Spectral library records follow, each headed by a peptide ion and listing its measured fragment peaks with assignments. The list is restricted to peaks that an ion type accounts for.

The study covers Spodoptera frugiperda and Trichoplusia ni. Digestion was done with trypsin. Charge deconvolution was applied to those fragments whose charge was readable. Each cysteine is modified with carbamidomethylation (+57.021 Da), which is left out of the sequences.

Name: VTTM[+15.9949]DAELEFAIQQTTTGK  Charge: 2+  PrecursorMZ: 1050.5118
picco 173.129 int. 4.6 (a2)
picco 204.134 int. 17.3 (y2)
picco 231.081 int. 3.9 (internal-TM[+15.9949]-H2O)
picco 249.090 int. 9.3 (internal-TM[+15.9949])
picco 257.123 int. 5.0 (internal-QQ)
picco 263.070 int. 14.6 (internal-M[+15.9949]D)
picco 284.160 int. 20.7 (b3-H2O)
picco 305.182 int. 17.5 (y3)
picco 334.108 int. 15.3 (internal-M[+15.9949]DA)
picco 346.105 int. 5.2 (internal-TM[+15.9949]D-H2O)
picco 364.118 int. 29.7 (internal-TM[+15.9949]D)
picco 406.228 int. 27.8 (y4)
picco 431.194 int. 4.4 (b4-H2O)
picco 435.153 int. 10.8 (internal-TM[+15.9949]DA)
picco 461.241 int. 3.4 (internal-LEFA)
picco 463.149 int. 10.3 (internal-M[+15.9949]DAE)
picco 465.164 int. 12.2 (internal-TTM[+15.9949]D)
picco 507.281 int. 39.5 (y5)
picco 617.260 int. 3.8 (b6-H2O)
picco 618.316 int. 16.3 (y6-NH3)
picco 635.346 int. 30.8 (y6)
picco 745.387 int. 11.3 (y7-H2O)
picco 763.398 int. 59.1 (y7)
picco 876.478 int. 51.5 (y8)
picco 930.495 int. 3.4 (y9-NH3)
picco 947.517 int. 66.6 (y9)
picco 1006.435 int. 4.6 (b9)
picco 1077.564 int. 3.8 (y10-NH3)
picco 1094.584 int. 100.0 (y10)
picco 1205.616 int. 11.1 (y11-H2O)
picco 1223.629 int. 99.0 (y11)
picco 1319.686 int. 4.7 (y12-NH3)
picco 1336.710 int. 90.3 (y12)
picco 1465.747 int. 28.4 (y13)
picco 1466.740 int. 29.4 (y13 iso1)
picco 1536.816 int. 17.3 (y14)
picco 1651.785 int. 15.6 (y15)
Match probability: 0.99